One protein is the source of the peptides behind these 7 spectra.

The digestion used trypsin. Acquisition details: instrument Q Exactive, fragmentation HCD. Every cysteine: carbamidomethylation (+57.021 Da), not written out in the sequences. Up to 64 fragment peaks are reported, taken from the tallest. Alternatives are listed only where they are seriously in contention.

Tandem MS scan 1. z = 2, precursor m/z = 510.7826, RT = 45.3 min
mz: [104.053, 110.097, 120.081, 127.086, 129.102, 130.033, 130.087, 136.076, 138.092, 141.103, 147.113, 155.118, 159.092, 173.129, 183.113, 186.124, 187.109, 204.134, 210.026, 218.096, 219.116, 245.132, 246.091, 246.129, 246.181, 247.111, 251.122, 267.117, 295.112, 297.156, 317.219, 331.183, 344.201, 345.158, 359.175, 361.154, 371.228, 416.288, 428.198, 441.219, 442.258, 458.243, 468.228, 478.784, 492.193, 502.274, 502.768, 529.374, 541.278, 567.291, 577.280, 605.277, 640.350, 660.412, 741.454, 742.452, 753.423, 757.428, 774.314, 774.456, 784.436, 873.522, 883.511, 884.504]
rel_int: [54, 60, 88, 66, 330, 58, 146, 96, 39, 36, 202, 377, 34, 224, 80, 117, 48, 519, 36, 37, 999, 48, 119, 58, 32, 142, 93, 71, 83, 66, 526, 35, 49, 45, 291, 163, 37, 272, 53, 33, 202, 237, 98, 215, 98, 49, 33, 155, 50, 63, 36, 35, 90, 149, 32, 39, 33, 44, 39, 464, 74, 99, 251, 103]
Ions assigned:
147.113,y1 +K
204.134,y2 +G
317.219,y3 +L
416.288,y4 +V
529.374,y5 +L
660.412,y6 +M
774.456,y7 +N
873.522,y8 +V
247.111,b2 +M[Oxidation]V
361.154,b3 +N
492.193,b4 +M
605.277,b5 +L
129.102,y1-18
130.087,y1-17
186.124,y2-18
187.109,y2-17
757.428,y7-17
183.113,b2-64
297.156,b3-64
428.198,b4-64
541.278,b5-64
640.350,b6-64
219.116,a2
478.784,parent-64^2+
502.274,parent-17^2+
218.096,internal NM-28
245.132,internal ML
246.091,internal NM
344.201,internal MLV
345.158,internal VNM
359.175,internal NML
458.243,internal VNML
104.053,M immonium
Peptide: M[Oxidation]VNMLVLGK
Probability: 99%
Also possible: none

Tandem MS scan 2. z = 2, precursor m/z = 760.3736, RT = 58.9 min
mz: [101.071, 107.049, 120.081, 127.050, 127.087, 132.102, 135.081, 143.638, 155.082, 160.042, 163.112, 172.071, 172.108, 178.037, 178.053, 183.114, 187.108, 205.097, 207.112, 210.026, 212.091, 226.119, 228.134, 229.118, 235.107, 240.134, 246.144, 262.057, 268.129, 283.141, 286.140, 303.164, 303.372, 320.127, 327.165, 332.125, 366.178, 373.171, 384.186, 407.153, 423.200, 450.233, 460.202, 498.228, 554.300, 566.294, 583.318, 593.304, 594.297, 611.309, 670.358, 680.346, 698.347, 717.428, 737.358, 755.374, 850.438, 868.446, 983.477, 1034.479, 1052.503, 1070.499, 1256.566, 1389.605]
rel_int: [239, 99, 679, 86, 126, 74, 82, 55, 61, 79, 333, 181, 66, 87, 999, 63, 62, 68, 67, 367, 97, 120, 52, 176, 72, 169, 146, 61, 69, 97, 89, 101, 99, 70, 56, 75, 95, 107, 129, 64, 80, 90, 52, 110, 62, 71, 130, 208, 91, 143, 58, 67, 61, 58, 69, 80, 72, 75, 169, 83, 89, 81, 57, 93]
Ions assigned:
132.102,y1 +L
246.144,y2 +N
303.164,y3 +G
450.233,y4 +F
155.082,b2 +GP
283.141,b3 +Q
384.186,b4 +T
498.228,b6 +GG
611.309,b7 +I
698.347,b8 +S
755.374,b9 +G
868.446,b10 +L
983.477,b11 +D
1070.499,b12 +S
228.134,y2-18
229.118,y2-17
286.140,y3-17
366.178,b4-18
423.200,b5-18
593.304,b7-18
594.297,b7-17
680.346,b8-18
737.358,b9-18
850.438,b10-18
1052.503,b12-18
1256.566,b14-18
127.087,a2
583.318,a7
172.071,internal GN
205.097,internal FG
207.112,internal SF-28
226.119,internal PQ
235.107,internal SF
327.165,internal PQT
373.171,internal SGLD
407.153,internal DSFG
101.071,Q immonium
120.081,F immonium
Peptide: GPQTGGISGLDSFGNL
Probability: 99%
Also possible: none

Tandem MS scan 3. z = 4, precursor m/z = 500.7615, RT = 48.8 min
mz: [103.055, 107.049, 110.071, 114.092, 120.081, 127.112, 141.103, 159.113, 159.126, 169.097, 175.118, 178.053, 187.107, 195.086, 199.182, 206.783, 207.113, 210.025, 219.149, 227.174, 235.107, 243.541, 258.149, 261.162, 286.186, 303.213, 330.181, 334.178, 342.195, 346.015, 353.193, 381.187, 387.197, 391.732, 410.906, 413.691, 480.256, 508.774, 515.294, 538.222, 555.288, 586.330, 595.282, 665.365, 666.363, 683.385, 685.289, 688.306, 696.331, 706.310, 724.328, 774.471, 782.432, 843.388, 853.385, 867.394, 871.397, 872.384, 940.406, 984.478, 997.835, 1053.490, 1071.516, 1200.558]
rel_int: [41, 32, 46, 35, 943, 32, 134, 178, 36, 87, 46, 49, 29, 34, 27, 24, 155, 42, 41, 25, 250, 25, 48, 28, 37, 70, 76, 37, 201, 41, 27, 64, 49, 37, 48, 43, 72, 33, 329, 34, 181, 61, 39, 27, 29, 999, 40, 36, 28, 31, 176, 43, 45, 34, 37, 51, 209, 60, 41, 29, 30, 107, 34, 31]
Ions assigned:
303.213,y2 +RK
515.294,y4 +PD
258.149,y4^2+
586.330,y5 +A
683.385,y6 +P
342.195,y6^2+
391.732,y7^2+ +V
508.774,y9^2+ +SF
187.107,b2 +SV
381.187,b4 +GH
480.256,b5 +V
595.282,b6 +D
724.328,b7 +E
871.397,b8 +F
984.478,b9 +L
1071.516,b10 +S
286.186,y2-17
665.365,y6-18
666.363,y6-17
169.097,b2-18
706.310,b7-18
853.385,b8-18
1053.490,b10-18
1200.558,b11-18
159.113,a2
353.193,a4
696.331,a7
195.086,internal GH
207.113,internal SF-28
235.107,internal SF
261.162,internal FL
334.178,internal SFV
110.071,H immonium
120.081,F immonium
Peptide: SVGHVDEFLSFVPAPDRK
Probability: 99%
Also possible: none

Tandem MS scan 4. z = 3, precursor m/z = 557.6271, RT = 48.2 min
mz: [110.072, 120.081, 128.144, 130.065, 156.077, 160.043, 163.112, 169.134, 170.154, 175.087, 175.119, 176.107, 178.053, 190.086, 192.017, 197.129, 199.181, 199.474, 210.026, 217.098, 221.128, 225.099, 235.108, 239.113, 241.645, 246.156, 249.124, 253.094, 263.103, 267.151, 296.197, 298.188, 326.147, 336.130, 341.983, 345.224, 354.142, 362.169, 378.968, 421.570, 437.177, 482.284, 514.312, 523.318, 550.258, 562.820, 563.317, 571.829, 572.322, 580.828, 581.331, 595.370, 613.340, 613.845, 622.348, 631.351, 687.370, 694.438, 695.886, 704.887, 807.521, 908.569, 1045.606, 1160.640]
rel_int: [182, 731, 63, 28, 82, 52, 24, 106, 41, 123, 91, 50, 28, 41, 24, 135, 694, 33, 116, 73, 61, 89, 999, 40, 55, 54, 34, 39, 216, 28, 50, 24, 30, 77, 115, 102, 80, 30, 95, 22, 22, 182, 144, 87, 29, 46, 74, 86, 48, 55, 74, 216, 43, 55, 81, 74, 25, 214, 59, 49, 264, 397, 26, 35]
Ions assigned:
175.119,y1 +R
246.156,y2 +A
345.224,y3 +V
482.284,y4 +H
241.645,y4^2+
595.370,y5 +L
298.188,y5^2+
694.438,y6 +V
807.521,y7 +L
908.569,y8 +T
523.318,y9^2+ +H
1160.640,y10 +N[Deamidated]
580.828,y10^2+
631.351,y11^2+ +T
704.887,y12^2+ +F
263.103,b2 +DF
514.312,y9-18^2+
571.829,y10-18^2+
572.322,y10-17^2+
622.348,y11-18^2+
695.886,y12-18^2+
235.108,a2
221.128,internal FT-28
225.099,internal N[Deamidated]H-28
239.113,internal HT
249.124,internal FT
253.094,internal N[Deamidated]H
336.130,internal TN[Deamidated]H-18
354.142,internal TN[Deamidated]H
110.072,H immonium
120.081,F immonium
581.331,y10^2+ 13C
Peptide: DFFTN[Deamidated]HTLVLHVAR
Probability: 99%
Also possible: none

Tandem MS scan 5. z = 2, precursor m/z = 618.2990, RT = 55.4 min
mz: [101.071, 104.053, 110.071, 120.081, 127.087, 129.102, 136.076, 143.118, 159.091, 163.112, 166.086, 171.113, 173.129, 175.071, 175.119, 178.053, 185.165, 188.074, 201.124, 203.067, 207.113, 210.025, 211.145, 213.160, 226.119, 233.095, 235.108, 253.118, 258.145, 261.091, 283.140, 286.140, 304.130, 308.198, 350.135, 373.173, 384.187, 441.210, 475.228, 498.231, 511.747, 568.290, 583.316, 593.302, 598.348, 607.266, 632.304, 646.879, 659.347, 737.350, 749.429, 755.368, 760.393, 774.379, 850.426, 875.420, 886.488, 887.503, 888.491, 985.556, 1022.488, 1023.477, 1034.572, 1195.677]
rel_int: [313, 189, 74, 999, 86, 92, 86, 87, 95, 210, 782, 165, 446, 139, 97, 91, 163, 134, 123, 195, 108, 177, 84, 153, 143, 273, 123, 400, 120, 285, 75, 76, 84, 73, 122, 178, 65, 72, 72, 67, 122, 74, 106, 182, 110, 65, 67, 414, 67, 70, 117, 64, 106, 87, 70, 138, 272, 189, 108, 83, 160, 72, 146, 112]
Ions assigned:
166.086,y1 +F
253.118,y2 +S
283.140,b3 +GPQ
384.187,b4 +T
441.210,b5 +G
498.231,b6 +G
755.368,b9 +ISG
235.108,y2-18
350.135,y3-18
607.266,y6-18
593.302,b7-18
737.350,b9-18
127.087,a2
258.145,internal GIS
286.140,internal GLD
373.173,internal SGLD
101.071,Q immonium
120.081,F immonium
Peptide: GPQTGGISGLDSF
Probability: 99%
Also possible: none

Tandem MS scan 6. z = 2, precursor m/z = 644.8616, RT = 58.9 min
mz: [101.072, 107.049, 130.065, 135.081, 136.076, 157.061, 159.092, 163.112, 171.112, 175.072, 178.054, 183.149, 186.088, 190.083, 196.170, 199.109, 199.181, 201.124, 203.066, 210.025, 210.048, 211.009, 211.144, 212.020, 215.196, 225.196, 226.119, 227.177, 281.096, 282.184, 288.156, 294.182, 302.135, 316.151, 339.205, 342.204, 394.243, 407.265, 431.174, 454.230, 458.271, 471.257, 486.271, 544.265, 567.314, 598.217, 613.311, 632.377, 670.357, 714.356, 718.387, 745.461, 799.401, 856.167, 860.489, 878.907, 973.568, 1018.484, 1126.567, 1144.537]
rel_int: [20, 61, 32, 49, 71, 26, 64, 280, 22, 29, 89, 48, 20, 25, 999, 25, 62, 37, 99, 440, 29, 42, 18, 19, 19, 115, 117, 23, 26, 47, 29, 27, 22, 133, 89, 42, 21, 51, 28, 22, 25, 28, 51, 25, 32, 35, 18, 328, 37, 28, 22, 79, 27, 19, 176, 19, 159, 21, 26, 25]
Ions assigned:
294.182,y2 +FK
407.265,y3 +L
632.377,y5 +PQ
745.461,y6 +I
860.489,y7 +D
973.568,y8 +I
203.066,b2 +SD
316.151,b3 +I
544.265,b5 +ID
175.072,a2
288.156,a3
339.205,internal IPQ
342.204,internal DII
454.230,internal DIPQ
486.271,internal PQLF
101.072,Q immonium
Peptide: SDIIDIPQLFK
Probability: 99%
Also possible: none

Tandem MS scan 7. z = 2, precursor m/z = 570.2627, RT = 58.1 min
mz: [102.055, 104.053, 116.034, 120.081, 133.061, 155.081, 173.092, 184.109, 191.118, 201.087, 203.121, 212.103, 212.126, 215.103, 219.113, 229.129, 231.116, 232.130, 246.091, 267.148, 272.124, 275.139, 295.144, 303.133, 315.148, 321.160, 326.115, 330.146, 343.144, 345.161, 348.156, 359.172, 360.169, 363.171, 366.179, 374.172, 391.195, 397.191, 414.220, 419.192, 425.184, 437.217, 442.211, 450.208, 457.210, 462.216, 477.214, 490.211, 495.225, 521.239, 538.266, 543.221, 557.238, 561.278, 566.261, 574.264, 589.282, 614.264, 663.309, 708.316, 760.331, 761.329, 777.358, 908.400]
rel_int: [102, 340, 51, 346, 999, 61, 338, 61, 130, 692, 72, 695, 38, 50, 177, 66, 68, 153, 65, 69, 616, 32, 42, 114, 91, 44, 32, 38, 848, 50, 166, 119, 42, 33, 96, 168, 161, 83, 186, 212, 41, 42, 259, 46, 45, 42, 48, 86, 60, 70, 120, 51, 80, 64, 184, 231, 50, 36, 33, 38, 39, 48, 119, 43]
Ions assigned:
133.061,y1 +N
232.130,y2 +V
363.171,y3 +M
477.214,y4 +N
574.264,y5 +P
201.087,b2 +AE
272.124,b3 +A
419.192,b4 +F
566.261,b5 +F
663.309,b6 +P
777.358,b7 +N
908.400,b8 +M
116.034,y1-17
215.103,y2-17
345.161,y3-18
557.238,y5-17
760.331,b7-17
173.092,a2
391.195,a4
538.266,a5
184.109,internal PN-28
191.118,internal AF-28
203.121,internal MV-28
212.103,internal PN
219.113,internal AF
231.116,internal MV
246.091,internal NM
267.148,internal FF-28
295.144,internal FF
330.146,internal EAF-18
343.144,internal PNM
348.156,internal EAF
359.172,internal FPN
366.179,internal AFF
442.211,internal PNMV
490.211,internal FPNM
495.225,internal EAFF
102.055,E immonium
104.053,M immonium
120.081,F immonium
Peptide: AEAFFPNMVN
Probability: 99%
Also possible: none

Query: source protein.
Protein-arginine deiminase type-4 (PADI4, Q9UM07).

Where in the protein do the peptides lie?
DFFTNHTLVLHVAR (192-205), GPQTGGISGLDSF (395-407), GPQTGGISGLDSFGNL (395-410), SVGHVDEFLSFVPAPDRK (468-485), SDIIDIPQLFK (562-572), AEAFFPNMVN (579-588), MVNMLVLGK (586-594).

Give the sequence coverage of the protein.
They cover 75 of 663 residues (11%).